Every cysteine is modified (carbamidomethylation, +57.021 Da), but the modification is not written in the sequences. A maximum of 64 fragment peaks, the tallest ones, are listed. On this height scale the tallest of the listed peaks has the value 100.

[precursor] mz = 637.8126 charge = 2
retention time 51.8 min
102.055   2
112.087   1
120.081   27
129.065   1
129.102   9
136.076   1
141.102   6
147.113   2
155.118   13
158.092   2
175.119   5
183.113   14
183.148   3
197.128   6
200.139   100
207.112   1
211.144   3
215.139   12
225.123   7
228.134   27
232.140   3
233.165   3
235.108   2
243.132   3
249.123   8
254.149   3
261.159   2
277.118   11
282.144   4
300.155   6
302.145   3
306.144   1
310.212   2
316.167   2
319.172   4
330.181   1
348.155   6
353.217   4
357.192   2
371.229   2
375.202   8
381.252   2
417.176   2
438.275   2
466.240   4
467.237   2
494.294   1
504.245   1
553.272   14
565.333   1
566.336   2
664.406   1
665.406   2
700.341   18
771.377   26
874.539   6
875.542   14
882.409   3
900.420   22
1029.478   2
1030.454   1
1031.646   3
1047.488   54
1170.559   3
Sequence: NIFEAFSFSGR 0.99
Mods: none; Elemental formula: C59H83N15O17; Calculated monoisotopic mass: 1273.6091 Da; Precursor error: +1.2 ppm; Intensity explained: 72%; Bond coverage: 9 of 10; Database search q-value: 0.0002; Order taken from the database: N1-I2
Fragment ions:
102.055   2 = immonium E
112.087   1 = immonium R-NH3
120.081   27 = immonium F
129.065   1 = unknown
129.102   9 = unknown
136.076   1 = unknown
141.102   6 = unknown
147.113   2 = unknown
155.118   13 = unknown
158.092   2 = y1-NH3
175.119   5 = y1
183.113   14 = unknown
183.148   3 = unknown
197.128   6 = unknown
200.139   100 = a2
207.112   1 = internal FS-CO
211.144   3 = unknown
215.139   12 = unknown
225.123   7 = unknown
228.134   27 = b2
232.140   3 = y2
233.165   3 = internal IF-CO
235.108   2 = internal FS
243.132   3 = unknown
249.123   8 = internal FE-CO
254.149   3 = unknown
261.159   2 = internal IF
277.118   11 = internal FE
282.144   4 = unknown
300.155   6 = unknown
302.145   3 = y3-NH3
306.144   1 = internal AFS
310.212   2 = unknown
316.167   2 = unknown
319.172   4 = y3
330.181   1 = unknown
348.155   6 = internal FEA
353.217   4 = unknown
357.192   2 = b3-H2O
371.229   2 = unknown
375.202   8 = b3
381.252   2 = unknown
417.176   2 = unknown
438.275   2 = unknown
466.240   4 = y4
467.237   2 = unknown
494.294   1 = unknown
504.245   1 = b4
553.272   14 = y5
565.333   1 = unknown
566.336   2 = unknown
664.406   1 = unknown
665.406   2 = unknown
700.341   18 = y6
771.377   26 = y7
874.539   6 = unknown
875.542   14 = unknown
882.409   3 = y8-H2O
900.420   22 = y8
1029.478   2 = y9-H2O
1030.454   1 = y9-NH3
1031.646   3 = unknown
1047.488   54 = y9
1170.559   3 = unknown
Further peaks fit a co-eluting peptide: EIGVPLVAFSLK [z=2] - 147.11 y1, 243.13 b2, 300.16 b3, 494.29 y4, 565.33 y5, 664.41 y6, 874.54 y8

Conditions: Organism(s): Nicotiana benthamiana. Sample details: material: leaf GFP affinity capture eluate; extract: GFP-Trap pull-down, in-gel trypsin digest. Digestion enzyme: trypsin. The mass spectrometer used for acquisition was Q Exactive.